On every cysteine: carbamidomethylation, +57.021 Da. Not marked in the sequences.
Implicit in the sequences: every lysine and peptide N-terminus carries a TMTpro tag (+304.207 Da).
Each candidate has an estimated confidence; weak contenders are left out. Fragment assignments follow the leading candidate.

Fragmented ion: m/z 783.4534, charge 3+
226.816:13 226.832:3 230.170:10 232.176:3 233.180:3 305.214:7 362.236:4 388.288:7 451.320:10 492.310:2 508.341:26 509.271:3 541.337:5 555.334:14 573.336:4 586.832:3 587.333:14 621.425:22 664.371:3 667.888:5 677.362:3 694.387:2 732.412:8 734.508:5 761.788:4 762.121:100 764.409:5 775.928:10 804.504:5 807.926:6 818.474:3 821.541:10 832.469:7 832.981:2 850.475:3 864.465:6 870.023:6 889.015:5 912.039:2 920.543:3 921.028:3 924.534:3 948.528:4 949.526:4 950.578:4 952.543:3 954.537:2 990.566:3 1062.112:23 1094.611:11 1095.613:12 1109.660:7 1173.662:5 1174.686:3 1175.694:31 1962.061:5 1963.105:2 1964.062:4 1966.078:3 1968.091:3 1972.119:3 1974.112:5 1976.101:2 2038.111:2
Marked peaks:
cleaved tag	305.214
b1	362.236
y1	451.320
y2	508.341
b2	509.271
b5++	587.333
y3	621.425
b7++	664.371
b4-CH4SO	677.362
y4	734.508
prec-CH4SO+++	762.121
b9++	764.409
y10++	804.504
b10++	807.926
y5	821.541
b11++	864.465
y11++	870.023
y12-NH3++	912.039
y12++	920.543
b13++	949.526
y6	950.578
b5-CH4SO	1109.660
b5	1173.662
prec++	1174.686
y9	1175.694
ID: GM[Oxidation]TMKPGAESIIGK
Match confidence: 99%
Mods: oxidation on M2
Calculated monoisotopic mass: 2347.3425 Da
Precursor error: -1.8 ppm
Explained intensity: 58%
Precursor neutral mass: 2347.338 Da
Residues the ladder does not order: P6-G7

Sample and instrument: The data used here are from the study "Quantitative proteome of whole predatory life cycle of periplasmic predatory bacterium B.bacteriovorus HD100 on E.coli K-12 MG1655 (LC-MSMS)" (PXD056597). Derived from Bdellovibrio bacteriovorus HD100. Sample details: strain: HD100 and K-12 MG1655; material: cell pellet; genotype: wild type; medium: Ca/HEPES buffer. The proteins underwent trypsin digestion. Run on Orbitrap Fusion Lumos.